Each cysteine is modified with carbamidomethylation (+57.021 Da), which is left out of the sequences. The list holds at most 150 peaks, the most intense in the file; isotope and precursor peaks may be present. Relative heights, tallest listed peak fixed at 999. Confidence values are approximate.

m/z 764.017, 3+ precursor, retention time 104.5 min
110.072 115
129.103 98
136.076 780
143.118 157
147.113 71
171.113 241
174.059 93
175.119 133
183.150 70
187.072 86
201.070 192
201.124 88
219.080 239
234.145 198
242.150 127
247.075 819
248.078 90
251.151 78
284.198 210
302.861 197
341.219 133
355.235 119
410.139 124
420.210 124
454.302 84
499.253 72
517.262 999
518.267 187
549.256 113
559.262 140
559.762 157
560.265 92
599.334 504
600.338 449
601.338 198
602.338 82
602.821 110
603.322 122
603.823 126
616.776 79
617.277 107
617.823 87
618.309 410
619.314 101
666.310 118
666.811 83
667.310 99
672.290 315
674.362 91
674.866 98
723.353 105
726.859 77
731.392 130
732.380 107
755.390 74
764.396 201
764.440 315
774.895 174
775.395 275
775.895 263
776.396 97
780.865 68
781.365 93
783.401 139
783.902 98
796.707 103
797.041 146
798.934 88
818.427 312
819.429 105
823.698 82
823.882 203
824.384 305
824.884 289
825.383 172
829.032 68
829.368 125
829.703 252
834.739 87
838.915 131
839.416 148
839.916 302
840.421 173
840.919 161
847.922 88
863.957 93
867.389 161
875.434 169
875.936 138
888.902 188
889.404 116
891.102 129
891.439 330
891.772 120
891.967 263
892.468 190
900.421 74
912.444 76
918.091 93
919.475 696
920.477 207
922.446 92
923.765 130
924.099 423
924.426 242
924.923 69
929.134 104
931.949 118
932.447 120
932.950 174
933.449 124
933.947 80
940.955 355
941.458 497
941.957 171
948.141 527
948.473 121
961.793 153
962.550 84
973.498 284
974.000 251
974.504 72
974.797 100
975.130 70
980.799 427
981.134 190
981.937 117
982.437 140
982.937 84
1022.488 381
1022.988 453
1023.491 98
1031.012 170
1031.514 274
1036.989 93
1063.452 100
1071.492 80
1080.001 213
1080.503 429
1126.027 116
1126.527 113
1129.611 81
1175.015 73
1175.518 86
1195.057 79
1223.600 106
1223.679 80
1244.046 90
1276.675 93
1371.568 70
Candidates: {"MDYGEELRS[+79.9663]PITSLTPGESK": "firm"}
Modifications: phosphorylation on S9
Monoisotopic mass: 2289.0236 Da
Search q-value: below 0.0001
Species: Homo sapiens
Residues whose order the peaks leave open: R8-S9, P10-I11, G17-E18
Ions assigned: y5 (517.26), b2 (247.08), imm Y (136.08), y9 (919.48), y17++ M+1 (941.46), y18++ M+1 (1022.99), y19++ M+1 (1080.50), y6 (618.31), y18++ (1022.49), y17++ (940.96), y8 (818.43), y18-H3PO4++ (973.50), y14-NH3++ M+1 (775.40), y19-H3PO4++ M+1 (1031.51), y17-H3PO4++ (891.97), y14-NH3++ M+2 (775.90), y18-H3PO4++ M+1 (974.00), a2 (219.08), y19++ (1080.00), y9 M+1 (920.48), y2 (234.15), y17-H3PO4++ M+1 (892.47), y5 M+1 (518.27), y17-H2O++ M+2 (932.95), y14-NH3++ (774.90), y17++ M+2 (941.96), y19-H3PO4++ (1031.01), y15-NH3++ (839.42), y14++ (783.40), y15-H2O++ (838.92), y7 (731.39), y4 (420.21), y17-H2O++ M+3 (933.45), b3 (410.14), y17-H2O++ M+1 (932.45), y17-H2O++ (931.95), y8 M+1 (819.43), y6 M+1 (619.31), b9-H3PO4 (1063.45), y18++ M+2 (1023.49), y1-H2O (129.10), y14++ M+1 (783.90), y14-NH3++ M+3 (776.40), b2 M+1 (248.08), SL internal (201.12), y15++ (847.92), y15-H3PO4++ (798.93), GE internal (187.07), y11 (1129.61), y13++ (726.86), y16++ (912.44), y5-H2O (499.25), y18-H3PO4++ M+2 (974.50), y1 (147.11), b11 (1371.57)

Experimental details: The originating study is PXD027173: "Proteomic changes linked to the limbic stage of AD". The sample material stems from Homo sapiens. Conditions of this sample: material: brain tissue, entorhinal cortex; clinical group: Alzheimer's disease (Braak stage III-IV); extract: Fe(III)-IMAC phosphopeptide enrichment. For digestion, trypsin was used. Mass spectrometer Q Exactive HF, fragmentation HCD.